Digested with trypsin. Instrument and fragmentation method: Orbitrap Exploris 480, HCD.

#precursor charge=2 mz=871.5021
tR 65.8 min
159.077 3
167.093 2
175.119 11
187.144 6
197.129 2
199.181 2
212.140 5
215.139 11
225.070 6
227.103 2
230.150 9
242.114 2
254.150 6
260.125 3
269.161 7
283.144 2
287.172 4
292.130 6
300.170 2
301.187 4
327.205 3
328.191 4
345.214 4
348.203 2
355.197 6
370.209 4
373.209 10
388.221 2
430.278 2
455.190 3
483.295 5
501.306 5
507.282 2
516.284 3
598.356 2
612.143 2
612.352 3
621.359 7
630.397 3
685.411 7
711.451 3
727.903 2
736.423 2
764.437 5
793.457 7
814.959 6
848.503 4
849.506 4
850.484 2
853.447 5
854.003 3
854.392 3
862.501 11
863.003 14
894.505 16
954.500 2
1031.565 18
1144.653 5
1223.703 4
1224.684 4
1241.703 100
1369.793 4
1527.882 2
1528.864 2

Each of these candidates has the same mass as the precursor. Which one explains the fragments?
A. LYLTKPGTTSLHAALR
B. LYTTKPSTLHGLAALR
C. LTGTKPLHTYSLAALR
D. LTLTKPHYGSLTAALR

Answer: C (LTGTKPLHTYSLAALR). The b and y ion matches total 4 for A, 4 for B, 22 for C and 7 for D.

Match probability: 0.99
Peak identities:
159.077: internal TG
175.119: y1
187.144: a2
197.129: b2-H2O
212.140: internal TK-H2O
215.139: b2
230.150: internal TK
242.114: internal TGT-H2O
254.150: b3-H2O
260.125: internal TGT
269.161: internal GTK-H2O
287.172: internal GTK
327.205: internal TKP
345.214: a4
348.203: internal PLH
355.197: b4-H2O
373.209: b4
388.221: internal TGTK
430.278: y4
483.295: b5-H2O
501.306: b5
507.282: y9-H2O 2+
516.284: y9 2+
598.356: b6
612.352: y11-H2O 2+
621.359: y11 2+
630.397: y6
685.411: y12 2+
711.451: b7
727.903: b14 2+
764.437: y14 2+
793.457: y7
814.959: y15 2+
848.503: b8
862.501: prec-H2O 2+
863.003: prec-NH3 2+
894.505: y8
1031.565: y9
1144.653: y10
1223.703: y11-H2O
1224.684: y11-NH3
1241.703: y11
1369.793: y12
1527.882: y14